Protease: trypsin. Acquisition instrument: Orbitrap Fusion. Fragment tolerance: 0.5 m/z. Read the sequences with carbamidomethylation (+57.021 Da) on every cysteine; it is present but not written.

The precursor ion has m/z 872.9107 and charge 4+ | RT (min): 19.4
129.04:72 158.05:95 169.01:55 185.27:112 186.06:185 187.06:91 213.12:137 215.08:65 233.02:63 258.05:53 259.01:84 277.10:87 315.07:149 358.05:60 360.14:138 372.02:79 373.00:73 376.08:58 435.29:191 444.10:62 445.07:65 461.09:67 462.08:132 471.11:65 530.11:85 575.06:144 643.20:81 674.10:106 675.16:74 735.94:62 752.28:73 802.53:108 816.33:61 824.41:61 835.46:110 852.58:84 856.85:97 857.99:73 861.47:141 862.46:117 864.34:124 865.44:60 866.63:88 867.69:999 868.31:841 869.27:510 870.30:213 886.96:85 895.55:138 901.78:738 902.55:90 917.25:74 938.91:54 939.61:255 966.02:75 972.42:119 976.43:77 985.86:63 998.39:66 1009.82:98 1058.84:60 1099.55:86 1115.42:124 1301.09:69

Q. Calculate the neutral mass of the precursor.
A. Taking the proton mass 1.00728 off the m/z and then multiplying by 4 gives 3487.614 Da.

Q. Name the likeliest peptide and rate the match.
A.
* NAEM(+15.99)LVITPCDEENEKEGKGETEPEIVQQR (firm)

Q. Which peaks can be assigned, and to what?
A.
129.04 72 n/a
158.05 95 n/a
169.01 55 b2-NH3
185.27 112 n/a
186.06 185 b2
187.06 91 n/a
213.12 137 n/a
215.08 65 n/a
233.02 63 n/a
258.05 53 n/a
259.01 84 n/a
277.10 87 n/a
315.07 149 b3
358.05 60 n/a
360.14 138 n/a
372.02 79 n/a
373.00 73 n/a
376.08 58 n/a
435.29 191 y7^2
444.10 62 b4-H2O
445.07 65 b4-NH3
461.09 67 n/a
462.08 132 b4
471.11 65 n/a
530.11 85 y4
575.06 144 b5
643.20 81 y5
674.10 106 b6
675.16 74 n/a
735.94 62 y13^2
752.28 73 n/a
802.53 108 n/a
816.33 61 n/a
824.41 61 n/a
835.46 110 y21^3
852.58 84 n/a
856.85 97 n/a
857.99 73 n/a
861.47 141 n/a
862.46 117 n/a
864.34 124 y15^2
865.44 60 n/a
866.63 88 n/a
867.69 999 y22^3
868.31 841 prec-H2O^4
869.27 510 n/a
870.30 213 n/a
886.96 85 n/a
895.55 138 n/a
901.78 738 y23^3
902.55 90 n/a
917.25 74 n/a
938.91 54 n/a
939.61 255 n/a
966.02 75 n/a
972.42 119 n/a
976.43 77 n/a
985.86 63 y17^2
998.39 66 y8
1009.82 98 b17^2 or y26^3
1058.84 60 y27^3
1099.55 86 y9
1115.42 124 y19^2
1301.09 69 y22^2

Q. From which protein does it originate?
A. RNA helicase (fs(1)Yb, A0A075BHV8, Drosophila melanogaster), residues 142 to 171 (shared; other genes: 1).

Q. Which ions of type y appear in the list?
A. y4, y5, y7, y8, y9, y13, y15, y17, y19, y21, y22, y23 and y27.